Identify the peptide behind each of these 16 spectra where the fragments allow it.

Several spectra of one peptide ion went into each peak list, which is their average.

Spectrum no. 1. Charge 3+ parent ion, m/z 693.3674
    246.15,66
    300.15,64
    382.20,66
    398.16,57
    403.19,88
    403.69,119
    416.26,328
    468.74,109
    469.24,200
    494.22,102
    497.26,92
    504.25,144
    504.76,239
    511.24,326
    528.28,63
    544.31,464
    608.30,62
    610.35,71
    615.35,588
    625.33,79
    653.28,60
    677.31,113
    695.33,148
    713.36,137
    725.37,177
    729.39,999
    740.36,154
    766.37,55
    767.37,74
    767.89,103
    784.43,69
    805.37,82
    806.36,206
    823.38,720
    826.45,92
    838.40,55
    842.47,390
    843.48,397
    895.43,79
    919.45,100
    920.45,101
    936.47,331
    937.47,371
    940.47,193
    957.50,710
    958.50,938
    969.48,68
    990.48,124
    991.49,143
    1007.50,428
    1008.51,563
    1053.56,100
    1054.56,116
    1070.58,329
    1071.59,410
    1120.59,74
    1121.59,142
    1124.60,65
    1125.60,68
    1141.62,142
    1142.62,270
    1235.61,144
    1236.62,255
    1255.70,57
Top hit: IGPNEPSQLAIDLN(+0.98)AQGLAR (90%) or IGPNEPSQ(+0.98)LAIDLNAQGLAR (5%)
Calculated monoisotopic mass: 2077.0804 Da; Bonds covered: 13 of 19
Ions assigned (best match): y9 = 958.50 | b8 = 823.38 | y6 = 615.35 | y5 = 544.31 | b10 = 1007.50 | y10 = 1071.59 | y8 = 843.48 | b9 13C = 937.47 | b9 = 936.47 | y4 = 416.26 | b5 = 511.24 | y11 = 1142.62 | b8-NH3 = 806.36 | y9-H2O = 940.47 | b7 = 695.33 | b12 = 1235.61 | b10-NH3 13C = 991.49 | y7-NH3 = 713.36 | b10-NH3 = 990.48 | y10-NH3 = 1054.56 | b7-H2O = 677.31 | b5-NH3 = 494.22 | b9-NH3 13C = 920.45 | y10-H2O = 1053.56 | b9-NH3 = 919.45 | y8-NH3 = 826.45 | int. PSQLA = 497.26 | b8-H2O = 805.37 | b11 = 1120.59 | int. PSQLAI = 610.35 | y15++ = 784.43 | y11-NH3 = 1125.60 | b4 = 382.20 | y2 = 246.15 | y11-H2O = 1124.60 | int. AID = 300.15 | b6 = 608.30 | int. PNEPSQ = 653.28 | int. GPNE = 398.16 | y12 = 1255.70

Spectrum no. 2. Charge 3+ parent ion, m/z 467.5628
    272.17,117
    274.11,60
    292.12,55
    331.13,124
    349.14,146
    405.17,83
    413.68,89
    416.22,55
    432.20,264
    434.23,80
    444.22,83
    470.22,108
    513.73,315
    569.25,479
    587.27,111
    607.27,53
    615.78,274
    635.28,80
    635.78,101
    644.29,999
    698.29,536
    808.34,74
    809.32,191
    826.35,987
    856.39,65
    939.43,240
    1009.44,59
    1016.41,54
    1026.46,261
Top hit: LGGFSIQEHC(+57.02)PR (99%)
Calculated monoisotopic mass: 1399.6667 Da; Bonds covered: 10 of 11
Ions assigned: y11++ = 644.29 | y6 = 826.35 | y5 = 698.29 | y4 = 569.25 | y8++ = 513.73 | y10++ = 615.78 | y3 = 432.20 | y8 = 1026.46 | y7 = 939.43 | y6-NH3 = 809.32 | int. GGFS = 349.14 | y2 = 272.17 | y9++ = 587.27 | y7++ = 470.22 | y11-NH3++ = 635.78 | y6++ = 413.68 | b5-H2O = 444.22 | y6-NH3++ = 405.17 | y11-H2O++ = 635.28 | y6-H2O = 808.34 | int. GFS-H2O = 274.11 | y8-NH3 = 1009.44 | int. GFS = 292.12 | y10-NH3++ = 607.27

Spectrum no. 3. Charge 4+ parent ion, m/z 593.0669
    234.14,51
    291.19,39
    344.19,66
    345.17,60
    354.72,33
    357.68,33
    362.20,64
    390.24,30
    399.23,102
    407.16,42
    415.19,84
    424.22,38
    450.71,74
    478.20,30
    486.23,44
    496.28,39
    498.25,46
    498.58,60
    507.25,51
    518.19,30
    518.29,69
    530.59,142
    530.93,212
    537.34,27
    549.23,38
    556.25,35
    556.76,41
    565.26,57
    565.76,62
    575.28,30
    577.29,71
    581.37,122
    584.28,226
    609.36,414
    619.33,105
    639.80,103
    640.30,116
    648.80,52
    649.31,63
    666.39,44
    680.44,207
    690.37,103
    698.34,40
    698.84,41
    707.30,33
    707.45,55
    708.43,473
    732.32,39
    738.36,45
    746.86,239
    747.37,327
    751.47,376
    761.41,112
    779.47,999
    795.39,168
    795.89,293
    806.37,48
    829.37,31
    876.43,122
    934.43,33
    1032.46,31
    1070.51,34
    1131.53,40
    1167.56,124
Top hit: IER(+0.98)PLVAPPVEPGHDAATGVQSK (99%)
Calculated monoisotopic mass: 2368.2387 Da; Bonds covered: 14 of 22
Ions assigned: y15++ 13C = 747.37 | y16++ 13C = 795.89 | y15++ = 746.86 | y12++ = 584.28 | y16+++ 13C = 530.93 | y16++ = 795.39 | y16+++ = 530.59 | y12 = 1167.56 | y9 = 876.43 | y13-H2O++ 13C = 640.30 | y8 = 761.41 | y6 = 619.33 | y7 = 690.37 | y13-H2O++ = 639.80 | int. PPVEPG = 577.29 | y5 = 518.29 | y3-H2O = 344.19 | y3 = 362.20 | y13++ 13C = 649.31 | y3-NH3 = 345.17 | y15+++ 13C = 498.58 | y13++ = 648.80 | y10++ = 507.25 | y2 = 234.14 | y15+++ = 498.25 | int. PGHD = 407.16 | y14++ 13C = 698.84 | y14++ = 698.34 | int. PGHDAA = 549.23 | y11 = 1070.51 | int. PGHDA = 478.20 | y12-H2O++ = 575.28

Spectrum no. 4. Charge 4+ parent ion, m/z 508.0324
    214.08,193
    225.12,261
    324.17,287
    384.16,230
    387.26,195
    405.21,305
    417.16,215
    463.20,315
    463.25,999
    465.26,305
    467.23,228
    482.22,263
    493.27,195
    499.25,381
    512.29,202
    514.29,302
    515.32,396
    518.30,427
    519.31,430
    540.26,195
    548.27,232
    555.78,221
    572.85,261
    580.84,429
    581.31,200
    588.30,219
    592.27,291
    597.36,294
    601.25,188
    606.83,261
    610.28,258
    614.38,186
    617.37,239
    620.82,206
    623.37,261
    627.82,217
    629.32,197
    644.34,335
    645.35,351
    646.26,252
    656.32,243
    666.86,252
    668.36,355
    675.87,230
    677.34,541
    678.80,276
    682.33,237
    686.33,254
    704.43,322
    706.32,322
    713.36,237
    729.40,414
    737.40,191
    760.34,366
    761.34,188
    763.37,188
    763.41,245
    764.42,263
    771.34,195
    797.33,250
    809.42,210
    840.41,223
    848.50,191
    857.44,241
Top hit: IQGLSGSPEELAHLHSLLK (90%)
Calculated monoisotopic mass: 2028.1004 Da; Bonds covered: 5 of 18
Ions assigned: y10++ = 580.84 | y11++ = 645.35 | y5 = 597.36 | b2-NH3 = 225.12 | y16-NH3++ = 857.44 | y15++ = 809.42 | y13++ = 737.40

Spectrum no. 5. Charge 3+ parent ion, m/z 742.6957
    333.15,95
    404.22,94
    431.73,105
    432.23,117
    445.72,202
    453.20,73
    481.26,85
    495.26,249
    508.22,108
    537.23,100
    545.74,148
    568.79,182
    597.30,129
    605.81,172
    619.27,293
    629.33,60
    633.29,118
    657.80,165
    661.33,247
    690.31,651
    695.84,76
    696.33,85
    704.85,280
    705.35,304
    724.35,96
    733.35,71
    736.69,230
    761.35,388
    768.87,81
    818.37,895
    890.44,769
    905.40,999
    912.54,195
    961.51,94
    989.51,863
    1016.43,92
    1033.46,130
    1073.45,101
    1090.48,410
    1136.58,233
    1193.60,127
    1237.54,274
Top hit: IFRPDNFVFGQSGAGNN(+0.98)WAK (60%) or IFRPDNFVFGQSGAGN(+0.98)NWAK (40%)
Ions assigned (best match): y9 = 905.40 | y8 = 818.37 | b8 = 989.51 | b7 = 890.44 | y6 = 690.31 | y11 = 1090.48 | y7 = 761.35 | b12++ 13C = 705.35 | y12++ = 619.27 | b12++ = 704.85 | y12 = 1237.54 | b8++ = 495.26 | b11++ = 661.33 | b9 = 1136.58 | precursor-H2O+++ = 736.69 | b7++ = 445.72 | b9++ = 568.79 | y11++ = 545.74 | y10 = 1033.46 | b10++ = 597.30 | b10 = 1193.60 | y5 = 633.29 | y10-H2O++ = 508.22 | y11-NH3 = 1073.45 | y11-NH3++ = 537.23 | b13-H2O++ = 724.35 | int. FGQ = 333.15 | y3 = 404.22 | a8 = 961.51 | y10-NH3 = 1016.43 | b12-NH3++ = 696.33 | b14++ = 768.87 | b12-H2O++ = 695.84 | y9++ = 453.20 | b13++ = 733.35 | b5 = 629.33

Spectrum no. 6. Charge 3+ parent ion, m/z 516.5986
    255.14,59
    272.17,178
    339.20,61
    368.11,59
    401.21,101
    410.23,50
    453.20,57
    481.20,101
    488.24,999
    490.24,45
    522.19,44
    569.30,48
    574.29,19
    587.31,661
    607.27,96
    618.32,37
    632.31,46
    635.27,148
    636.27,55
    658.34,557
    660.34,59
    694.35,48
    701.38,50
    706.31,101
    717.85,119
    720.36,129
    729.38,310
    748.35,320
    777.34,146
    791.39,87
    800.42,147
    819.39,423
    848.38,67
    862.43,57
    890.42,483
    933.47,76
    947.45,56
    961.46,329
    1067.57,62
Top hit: IDDHPGLAAAVSEPR (99%)
Calculated monoisotopic mass: 1546.7740 Da; Bonds covered: 11 of 14
Ions assigned: y4 = 488.24 | y5 = 587.31 | y6 = 658.34 | b9 = 890.42 | b8 = 819.39 | b10 = 961.46 | b7 = 748.35 | y7 = 729.38 | y2 = 272.17 | b6 = 635.27 | y8 = 800.42 | a7 = 720.36 | y14++ = 717.85 | y3 = 401.21 | b4 = 481.20 | a6 = 607.27 | a8 = 791.39 | a10 = 933.47 | y11 = 1067.57 | int. PGLA = 339.20 | y2-NH3 = 255.14 | y13++ = 660.34 | int. DDH = 368.11 | a4 = 453.20 | a9 = 862.43 | b6 13C = 636.27 | int. PGLAA = 410.23 | y5-H2O = 569.30 | b12++ = 574.29

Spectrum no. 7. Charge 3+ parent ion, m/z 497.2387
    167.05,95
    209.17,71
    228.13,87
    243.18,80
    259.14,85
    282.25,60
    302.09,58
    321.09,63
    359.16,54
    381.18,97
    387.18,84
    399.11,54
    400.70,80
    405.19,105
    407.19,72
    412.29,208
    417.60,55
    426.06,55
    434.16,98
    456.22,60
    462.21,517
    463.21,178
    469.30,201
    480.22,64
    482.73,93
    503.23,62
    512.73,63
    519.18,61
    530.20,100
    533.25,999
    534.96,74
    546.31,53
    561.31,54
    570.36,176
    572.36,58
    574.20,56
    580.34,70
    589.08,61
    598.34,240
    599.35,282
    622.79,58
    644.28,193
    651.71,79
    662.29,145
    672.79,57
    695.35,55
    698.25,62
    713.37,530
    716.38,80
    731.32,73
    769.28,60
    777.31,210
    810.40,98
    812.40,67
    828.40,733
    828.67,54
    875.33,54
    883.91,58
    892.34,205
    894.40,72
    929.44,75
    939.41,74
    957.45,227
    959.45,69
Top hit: KLGLGEDDEAGEEK (99%)
Calculated monoisotopic mass: 1488.6944 Da; Bonds covered: 8 of 13
Ions assigned: y5 = 533.25 | b8 = 828.40 | b7 = 713.37 | y4 = 462.21 | b6 = 598.34 | b9 = 957.45 | y7 = 777.31 | b4 = 412.29 | y8 = 892.34 | b5 = 469.30 | y6-H2O = 644.28 | y4 13C = 463.21 | a6 = 570.36 | y6 = 662.29 | y3 = 405.19 | int. GLG = 228.13 | y3-H2O = 387.18 | a9 = 929.44 | b6-H2O = 580.34 | int. GED = 302.09 | y13-NH3++ = 672.79

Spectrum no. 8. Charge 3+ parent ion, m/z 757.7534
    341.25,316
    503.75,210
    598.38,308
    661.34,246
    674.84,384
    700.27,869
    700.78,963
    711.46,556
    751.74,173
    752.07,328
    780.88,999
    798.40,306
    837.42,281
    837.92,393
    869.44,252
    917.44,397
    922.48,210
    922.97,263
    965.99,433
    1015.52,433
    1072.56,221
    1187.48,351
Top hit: KLVSGLIPDAGTIHAHGQETVK (90%)
Calculated monoisotopic mass: 2270.2383 Da; Bonds covered: 10 of 21
Ions assigned: y15++ = 780.88 | b7 = 711.46 | y19++ = 965.99 | y20++ = 1015.52 | y16++ 13C = 837.92 | y13++ = 674.84 | precursor-NH3+++ = 752.07 | b3 = 341.25 | b6 = 598.38 | y7 = 798.40 | y16++ = 837.42 | y18++ 13C = 922.97 | y8 = 869.44 | y6 = 661.34 | y9++ = 503.75 | y18++ = 922.48 | precursor-H2O+++ = 751.74

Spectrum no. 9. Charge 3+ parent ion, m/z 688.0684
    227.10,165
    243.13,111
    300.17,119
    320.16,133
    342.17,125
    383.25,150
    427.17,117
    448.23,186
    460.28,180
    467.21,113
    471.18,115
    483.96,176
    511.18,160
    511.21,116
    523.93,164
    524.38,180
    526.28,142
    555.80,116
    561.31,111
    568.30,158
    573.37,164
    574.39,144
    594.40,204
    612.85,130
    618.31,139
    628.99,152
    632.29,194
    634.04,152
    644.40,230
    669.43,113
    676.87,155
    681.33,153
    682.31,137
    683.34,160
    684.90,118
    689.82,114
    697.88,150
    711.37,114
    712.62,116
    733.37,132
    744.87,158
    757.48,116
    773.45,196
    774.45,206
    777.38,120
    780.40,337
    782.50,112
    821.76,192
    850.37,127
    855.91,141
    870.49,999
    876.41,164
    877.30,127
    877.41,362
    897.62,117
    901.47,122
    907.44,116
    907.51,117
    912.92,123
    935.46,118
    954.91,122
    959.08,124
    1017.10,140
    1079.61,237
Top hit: ILALLSGPQADLPEAALLTR (90%)
Calculated monoisotopic mass: 2061.1834 Da; Bonds covered: 7 of 19
Ions assigned: y8 = 870.49 | b11 = 1079.61 | y6 = 644.40 | y7 = 773.45 | b5 = 524.38 | y5 = 573.37 | y13++ = 697.88

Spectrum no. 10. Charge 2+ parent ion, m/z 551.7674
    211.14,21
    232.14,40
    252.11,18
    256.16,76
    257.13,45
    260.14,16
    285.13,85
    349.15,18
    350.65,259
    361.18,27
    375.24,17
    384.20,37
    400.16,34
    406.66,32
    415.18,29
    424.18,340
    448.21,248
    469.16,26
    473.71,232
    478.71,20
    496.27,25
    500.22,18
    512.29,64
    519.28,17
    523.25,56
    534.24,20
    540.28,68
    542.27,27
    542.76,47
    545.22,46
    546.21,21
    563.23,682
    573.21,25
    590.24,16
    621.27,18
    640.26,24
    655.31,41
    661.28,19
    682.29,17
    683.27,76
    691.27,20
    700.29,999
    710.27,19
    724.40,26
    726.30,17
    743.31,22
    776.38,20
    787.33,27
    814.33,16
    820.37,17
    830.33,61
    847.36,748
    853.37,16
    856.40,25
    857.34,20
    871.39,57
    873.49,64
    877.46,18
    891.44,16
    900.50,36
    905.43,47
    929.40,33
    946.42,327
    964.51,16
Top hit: GVVFHDSEGR (99%)
Calculated monoisotopic mass: 1101.5203 Da; Bonds covered: 8 of 9
Ions assigned: y6 = 700.29 | y7 = 847.36 | y5 = 563.23 | y7++ = 424.18 | y8 = 946.42 | y6++ = 350.65 | y4 = 448.21 | y8++ = 473.71 | int. FH = 285.13 | b3 = 256.16 | y6-NH3 = 683.27 | b5 = 540.28 | a5 = 512.29 | y7-NH3 = 830.33 | b8 = 871.39 | y9++ = 523.25 | precursor-H2O++ = 542.76 | y5-H2O = 545.22 | int. FH-CO = 257.13 | b6 = 655.31 | y2 = 232.14 | int. VFH = 384.20 | int. FHD = 400.16 | y8-NH3 = 929.40 | y7-H2O++ = 415.18 | y3 = 361.18 | int. HDSE = 469.16 | y5-NH3 = 546.21 | y6-H2O = 682.29 | b8-H2O = 853.37

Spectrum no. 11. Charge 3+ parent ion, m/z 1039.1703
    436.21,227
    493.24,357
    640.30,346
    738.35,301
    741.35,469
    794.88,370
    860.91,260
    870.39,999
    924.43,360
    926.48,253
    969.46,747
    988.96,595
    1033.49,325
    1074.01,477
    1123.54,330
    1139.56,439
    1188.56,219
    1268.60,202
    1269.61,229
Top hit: IKEEQGQIYEAADLMQEVAVETFGSMAK (90%)
Calculated monoisotopic mass: 3114.4890 Da; Bonds covered: 11 of 27
Ions assigned: y8 = 870.39 | y9 = 969.46 | b17++ = 988.96 | b19++ = 1074.01 | y7 = 741.35 | y11 = 1139.56 | b14++ = 794.88 | b16++ = 924.43 | y5 = 493.24 | y6 = 640.30 | b20++ = 1123.54 | precursor-NH3+++ = 1033.49 | b13++ = 738.35 | b8 = 926.48 | y12 13C = 1269.61 | y4 = 436.21 | y12 = 1268.60

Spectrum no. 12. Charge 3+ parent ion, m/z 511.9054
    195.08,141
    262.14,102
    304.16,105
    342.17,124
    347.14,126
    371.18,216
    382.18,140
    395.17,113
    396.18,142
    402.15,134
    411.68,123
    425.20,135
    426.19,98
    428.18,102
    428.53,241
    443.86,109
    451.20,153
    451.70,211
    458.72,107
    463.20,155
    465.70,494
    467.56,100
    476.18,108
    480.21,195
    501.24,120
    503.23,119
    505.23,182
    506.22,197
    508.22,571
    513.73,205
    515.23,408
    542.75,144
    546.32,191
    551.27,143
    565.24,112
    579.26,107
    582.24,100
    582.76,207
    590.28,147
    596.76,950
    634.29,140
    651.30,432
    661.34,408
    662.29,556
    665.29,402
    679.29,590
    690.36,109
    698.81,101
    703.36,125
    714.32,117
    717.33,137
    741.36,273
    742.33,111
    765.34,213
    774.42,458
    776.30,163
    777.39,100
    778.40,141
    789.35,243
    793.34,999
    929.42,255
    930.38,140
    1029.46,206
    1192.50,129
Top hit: HGGGAAGPGMHVYHVS (99%)
Calculated monoisotopic mass: 1532.6943 Da; Bonds covered: 11 of 15
Ions assigned: b10 = 793.34 | b13++ = 596.76 | b7 = 508.22 | b9 = 662.29 | b11++ = 465.70 | b12++ = 515.23 | b14++ = 665.29 | y6 = 741.36 | y8 = 929.42 | y6++ = 371.18 | a10 = 765.34 | b12 = 1029.46 | y9++ = 513.73 | precursor-NH3+++ = 506.22 | y4 = 505.23 | b6 = 451.20 | b2 = 195.08 | a9 = 634.29 | b11 = 930.38 | b13 = 1192.50 | y3 = 342.17 | y15++ = 698.81

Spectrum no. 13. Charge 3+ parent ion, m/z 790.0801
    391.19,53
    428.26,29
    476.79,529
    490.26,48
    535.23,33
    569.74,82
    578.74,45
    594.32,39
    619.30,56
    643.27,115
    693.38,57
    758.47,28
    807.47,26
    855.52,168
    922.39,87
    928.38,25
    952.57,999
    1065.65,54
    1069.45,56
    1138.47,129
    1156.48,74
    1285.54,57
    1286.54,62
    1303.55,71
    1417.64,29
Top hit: INYVEGDMFSFIPPAQTVVLK (99%)
Calculated monoisotopic mass: 2367.2185 Da; Bonds covered: 10 of 20
Ions assigned: y9 = 952.57 | y9++ = 476.79 | y8 = 855.52 | b10-H2O = 1138.47 | b8 = 922.39 | b10 = 1156.48 | b11 = 1303.55 | b11-H2O 13C = 1286.54 | b11-H2O = 1285.54 | b9 = 1069.45 | b5 = 619.30 | y10 = 1065.65 | b3 = 391.19 | b4 = 490.26 | int. PPAQTV = 594.32 | y8++ = 428.26 | y7 = 758.47

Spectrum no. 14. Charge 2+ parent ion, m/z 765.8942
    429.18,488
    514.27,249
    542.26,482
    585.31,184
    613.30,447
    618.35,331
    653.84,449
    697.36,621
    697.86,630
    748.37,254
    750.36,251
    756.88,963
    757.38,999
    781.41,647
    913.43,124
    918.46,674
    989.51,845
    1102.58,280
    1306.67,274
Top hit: HSGFIAHYATLASR (99%)
Calculated monoisotopic mass: 1529.7739 Da; Bonds covered: 7 of 13
Ions assigned: precursor-NH3++ = 757.38 | precursor-H2O++ = 756.88 | y9 = 989.51 | y8 = 918.46 | y7 = 781.41 | y13++ 13C = 697.86 | y13++ = 697.36 | b4 = 429.18 | b5 = 542.26 | y12++ = 653.84 | b6 = 613.30 | y6 = 618.35 | y10 = 1102.58 | y12 = 1306.67 | b7 = 750.36 | a5 = 514.27 | a6 = 585.31 | b8 = 913.43

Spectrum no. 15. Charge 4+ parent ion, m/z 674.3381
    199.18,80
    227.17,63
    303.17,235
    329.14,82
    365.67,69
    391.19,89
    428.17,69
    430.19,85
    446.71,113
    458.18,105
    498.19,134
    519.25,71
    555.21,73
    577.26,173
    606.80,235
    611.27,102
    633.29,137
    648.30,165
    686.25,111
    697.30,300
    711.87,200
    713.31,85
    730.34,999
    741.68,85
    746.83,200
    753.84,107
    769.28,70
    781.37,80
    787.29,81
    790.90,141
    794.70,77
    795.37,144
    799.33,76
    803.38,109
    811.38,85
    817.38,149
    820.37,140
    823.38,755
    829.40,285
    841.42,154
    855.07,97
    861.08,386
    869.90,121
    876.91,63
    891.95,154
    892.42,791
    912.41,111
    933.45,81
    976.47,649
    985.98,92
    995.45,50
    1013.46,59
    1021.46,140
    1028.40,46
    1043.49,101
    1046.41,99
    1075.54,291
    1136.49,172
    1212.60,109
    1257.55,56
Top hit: ILSGTHDGMTTGTPIHVFVPNTDQR (99%)
Calculated monoisotopic mass: 2693.3231 Da; Bonds covered: 18 of 24
Ions assigned: y6 = 730.34 | y23+++ = 823.38 | y8 = 976.47 | y24+++ = 861.08 | y9 = 1075.54 | y7 = 829.40 | y10++ = 606.80 | y2 = 303.17 | y12++ = 711.87 | b12-H2O++ = 577.26 | y15++ = 841.42 | y16++ = 891.95 | y14++ = 790.90 | y5 = 633.29 | b9 = 912.41 | y10 = 1212.60 | y19++ = 1043.49 | y18++ = 985.98 | b8++ = 391.19 | y6-NH3 = 713.31 | y20+++ = 741.68 | b18++ = 933.45 | b8 = 781.37 | a2 = 199.18 | y4 = 519.25 | y6++ = 365.67 | int. PNTD = 428.17 | b2 = 227.17 | b10 = 1013.46 | b10-H2O = 995.45

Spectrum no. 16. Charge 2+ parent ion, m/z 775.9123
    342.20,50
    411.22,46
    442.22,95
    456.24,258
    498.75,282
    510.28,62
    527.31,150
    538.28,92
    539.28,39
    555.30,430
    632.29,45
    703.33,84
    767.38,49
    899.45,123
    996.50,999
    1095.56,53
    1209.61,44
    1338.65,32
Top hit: IVENVPPVALNDDR (99%)
Calculated monoisotopic mass: 1549.8100 Da; Bonds covered: 7 of 13
Ions assigned: y9 = 996.50 | b5 = 555.30 | y9++ = 498.75 | b4 = 456.24 | a5 = 527.31 | y8 = 899.45 | int. VENV = 442.22 | b5-NH3 = 538.28 | y6 = 703.33 | y10 = 1095.56 | b3 = 342.20 | y5 = 632.29 | y11 = 1209.61 | y10-H2O++ = 539.28 | y12 = 1338.65

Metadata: Sample from Zea mays. Fragmentation mode: CID.